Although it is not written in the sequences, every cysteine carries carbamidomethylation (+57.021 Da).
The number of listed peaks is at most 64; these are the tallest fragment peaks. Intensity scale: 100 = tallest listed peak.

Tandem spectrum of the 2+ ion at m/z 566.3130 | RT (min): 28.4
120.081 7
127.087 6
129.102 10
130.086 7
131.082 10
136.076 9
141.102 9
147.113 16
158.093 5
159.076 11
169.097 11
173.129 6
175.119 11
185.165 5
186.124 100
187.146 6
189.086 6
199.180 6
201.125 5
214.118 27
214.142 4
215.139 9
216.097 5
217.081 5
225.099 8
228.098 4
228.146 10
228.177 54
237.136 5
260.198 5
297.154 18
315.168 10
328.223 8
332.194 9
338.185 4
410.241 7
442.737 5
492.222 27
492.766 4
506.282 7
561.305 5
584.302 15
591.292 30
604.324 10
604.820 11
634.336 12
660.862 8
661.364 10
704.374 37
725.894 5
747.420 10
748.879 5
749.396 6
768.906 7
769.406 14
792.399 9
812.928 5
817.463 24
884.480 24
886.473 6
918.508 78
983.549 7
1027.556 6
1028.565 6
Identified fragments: 147.113 y1, 332.194 y3, 492.222 y4, 591.292 y5, 704.374 y6, 817.463 y7, 918.508 y8, 214.118 b2, 315.168 b3, 129.102 y1-H2O, 130.086 y1-NH3, 297.154 b3-H2O, 410.241 b4-H2O, 186.124 a2, 173.129 internal-VT-CO, 187.146 internal-TL-CO, 201.125 internal-VT, 215.139 internal-TL, 328.223 internal-TLL
Candidates, best first:
  NVTLLVCGQK (firm)
Modifications: only the fixed ones | Calculated mass: 1130.6118 Da | Mass error: -0.3 ppm | Explained intensity: 52% | Bond coverage: 7 of 9 | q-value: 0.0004 | Protein: Na(+)/H(+) exchange regulatory cofactor NHE-RF3 (PDZK1, F6ZYG3) | Residues: 475-484

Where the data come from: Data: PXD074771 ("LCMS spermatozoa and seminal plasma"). organism=Equus caballus. The sample: material: spermatozoa (semen pellet). For digestion, trypsin was used. Which instrument and fragmentation? Q Exactive HF and HCD.